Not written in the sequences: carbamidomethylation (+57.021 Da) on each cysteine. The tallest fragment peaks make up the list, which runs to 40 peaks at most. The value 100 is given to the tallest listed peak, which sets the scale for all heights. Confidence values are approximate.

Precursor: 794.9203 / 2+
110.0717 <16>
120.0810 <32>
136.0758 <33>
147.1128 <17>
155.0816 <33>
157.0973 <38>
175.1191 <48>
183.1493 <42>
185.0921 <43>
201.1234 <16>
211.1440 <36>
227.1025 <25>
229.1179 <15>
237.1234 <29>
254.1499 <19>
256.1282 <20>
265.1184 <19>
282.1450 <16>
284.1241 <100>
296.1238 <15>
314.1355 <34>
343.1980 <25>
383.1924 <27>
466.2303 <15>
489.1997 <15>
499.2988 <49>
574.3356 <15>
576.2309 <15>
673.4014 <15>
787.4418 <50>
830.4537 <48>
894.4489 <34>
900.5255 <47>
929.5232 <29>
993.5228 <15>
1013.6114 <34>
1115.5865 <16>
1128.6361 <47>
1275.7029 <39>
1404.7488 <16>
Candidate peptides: {"SPEFDLLNVQALSR": "firm"}
Modified residues: none
Error: +0.2 ppm
Bond coverage: 9 of 13
Annotated peaks: y1 at 175.1191, y5 at 574.3356, y6 at 673.4014, y7 at 787.4418, y8 at 900.5255, y9 at 1013.6114, y10 at 1128.6361, y11 at 1275.7029, y12 at 1404.7488, b2 at 185.0921, b3 at 314.1355, b5 at 576.2309, b3-H2O at 296.1238, a2 at 157.0973, LS internal at 201.1234, PE internal at 227.1025, DL internal at 229.1179, PEFD internal at 489.1997, imm. F at 120.0810

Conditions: Species listed for the study: Spodoptera frugiperda and Trichoplusia ni. Conditions of this sample: strain: Sf21; material: cells; extract: tryptic peptides, high pH reversed-phase prefractionated; method: MaxQuant Andromeda peak list, HCD FTMS. Proteins were digested with trypsin. Where isotope peaks gave a fragment's charge, it was converted to its singly charged m/z.